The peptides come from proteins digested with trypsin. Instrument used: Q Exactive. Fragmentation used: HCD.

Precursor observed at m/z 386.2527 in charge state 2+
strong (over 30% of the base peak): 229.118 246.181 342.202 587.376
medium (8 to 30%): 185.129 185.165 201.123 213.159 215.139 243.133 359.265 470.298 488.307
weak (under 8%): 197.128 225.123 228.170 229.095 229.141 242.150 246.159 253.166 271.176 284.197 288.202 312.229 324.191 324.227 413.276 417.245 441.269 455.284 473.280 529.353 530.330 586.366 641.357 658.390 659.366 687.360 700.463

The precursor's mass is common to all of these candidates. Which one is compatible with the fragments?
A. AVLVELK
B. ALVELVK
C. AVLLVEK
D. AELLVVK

ALVELVK, option B.

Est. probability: 99%
Identified fragments: 185.129 is b2 | 228.170 is y2-H2O | 246.181 is y2 | 284.197 is b3 | 324.191 is int LVE-H2O | 342.202 is int LVE | 359.265 is y3 | 441.269 is int VELV | 455.284 is int LVEL | 470.298 is y4-H2O | 488.307 is y4 | 587.376 is y5 | 700.463 is y6